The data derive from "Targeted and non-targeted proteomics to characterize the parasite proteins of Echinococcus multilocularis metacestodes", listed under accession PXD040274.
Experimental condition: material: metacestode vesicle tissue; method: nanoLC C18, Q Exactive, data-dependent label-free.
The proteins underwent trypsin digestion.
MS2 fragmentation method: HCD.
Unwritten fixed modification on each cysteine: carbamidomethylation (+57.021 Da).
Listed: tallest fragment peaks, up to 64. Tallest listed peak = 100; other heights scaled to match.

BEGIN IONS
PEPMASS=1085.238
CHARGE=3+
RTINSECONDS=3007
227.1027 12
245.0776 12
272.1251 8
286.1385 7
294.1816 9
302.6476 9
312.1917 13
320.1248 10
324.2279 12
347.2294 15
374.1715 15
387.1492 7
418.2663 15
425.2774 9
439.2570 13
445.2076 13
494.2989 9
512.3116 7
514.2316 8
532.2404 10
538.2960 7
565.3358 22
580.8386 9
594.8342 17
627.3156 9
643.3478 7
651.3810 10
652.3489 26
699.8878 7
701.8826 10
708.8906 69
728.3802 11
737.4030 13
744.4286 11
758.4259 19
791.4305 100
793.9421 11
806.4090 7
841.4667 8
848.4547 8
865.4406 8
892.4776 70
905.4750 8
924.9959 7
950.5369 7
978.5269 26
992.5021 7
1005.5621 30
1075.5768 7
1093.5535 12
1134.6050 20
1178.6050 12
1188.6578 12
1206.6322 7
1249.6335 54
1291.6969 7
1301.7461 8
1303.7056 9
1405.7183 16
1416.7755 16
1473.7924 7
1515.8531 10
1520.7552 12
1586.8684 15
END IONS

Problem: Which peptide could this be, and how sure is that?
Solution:
1. LPLTSLTDHPLLDVAFDGVDEITPEFASIK (firm)

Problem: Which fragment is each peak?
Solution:
227.10	internal PE
245.08	internal DE
272.13	internal DGV
286.14	internal DVA
294.18	internal PLT-H2O
312.19	internal PLT
320.12	internal FDG
324.23	b3
347.23	y3
374.17	internal PEF
387.15	internal DGVD
418.27	y4
425.28	b4
439.26	internal PLLD
445.21	internal PEFA
494.30	b5-H2O
512.31	b5
532.24	internal PEFAS
538.30	b10²⁺
565.34	y5
594.83	b11²⁺
651.38	b12²⁺
699.89	b13-H2O²⁺
708.89	b13²⁺
758.43	b14²⁺
791.43	y7
793.94	b15²⁺
841.47	b8
892.48	y8
925.00	b17²⁺
950.54	a9
978.53	b9
1005.56	y9
1075.58	b10
1134.61	y10
1188.66	b11
1249.63	y11
1301.75	b12
1405.72	y13
1416.78	b13
1515.85	b14
1520.76	y14
1586.87	b15